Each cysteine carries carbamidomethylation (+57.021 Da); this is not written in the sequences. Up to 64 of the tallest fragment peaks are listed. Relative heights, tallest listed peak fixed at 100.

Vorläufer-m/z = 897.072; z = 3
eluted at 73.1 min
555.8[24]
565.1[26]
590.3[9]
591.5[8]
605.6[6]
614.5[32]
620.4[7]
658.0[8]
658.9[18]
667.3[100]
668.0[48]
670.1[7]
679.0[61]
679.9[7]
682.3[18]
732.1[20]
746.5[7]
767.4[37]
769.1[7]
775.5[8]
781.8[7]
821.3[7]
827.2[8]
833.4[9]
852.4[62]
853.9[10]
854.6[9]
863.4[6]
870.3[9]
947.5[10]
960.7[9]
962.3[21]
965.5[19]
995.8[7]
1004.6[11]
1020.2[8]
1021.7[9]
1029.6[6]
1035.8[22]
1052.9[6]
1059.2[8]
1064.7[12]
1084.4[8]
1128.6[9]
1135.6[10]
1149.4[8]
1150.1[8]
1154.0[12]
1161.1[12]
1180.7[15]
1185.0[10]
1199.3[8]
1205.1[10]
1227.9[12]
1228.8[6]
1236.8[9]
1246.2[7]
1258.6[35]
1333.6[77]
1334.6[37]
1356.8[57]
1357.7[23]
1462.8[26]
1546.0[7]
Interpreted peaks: 682.3 [y5], 1021.7 [y8 +D[-18.0106]EI], 1135.6 [y9 +N], 1333.6 [y11 +PT], 667.3 [y11^2+], 1462.8 [y12 +E], 732.1 [y12^2+], 781.8 [y13^2+ +V], 962.3 [y16^2+ +PTY], 1035.8 [y17^2+ +F], 620.4 [b5], 767.4 [b6 +F], 965.5 [b8 +PT], 1128.6 [b9 +Y], 565.1 [b9^2+], 614.5 [b10^2+ +V], 1356.8 [b11 +E], 679.0 [b11^2+], 1004.6 [b17^2+], 1084.4 [b18^2+ +C], 1149.4 [b19^2+ +E], 1185.0 [b20^2+ +A], 947.5 [b8-H2O], 769.1 [b13-H2O^2+], 1334.6 [y11 isotope], 1357.7 [b11 isotope]
Assignment: HQPQEFPTYVEPTND[-18.0106]EICEAFR
Confidence: about even, 60%
Could also be: HQPQEFPTYVEPTNDE[-18.0106]ICEAFR, less likely, 15%; HQPQEFPTYVEPT[-18.0106]NDEICEAFR, less likely, 15%

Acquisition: The sample is from Homo sapiens. Sample conditions: material: blood plasma, immunodepleted of 14 abundant proteins. Protein cleavage by trypsin. Recorded with CID fragmentation (instrument: LTQ Orbitrap Elite). Fragment tolerance: 0.5 m/z.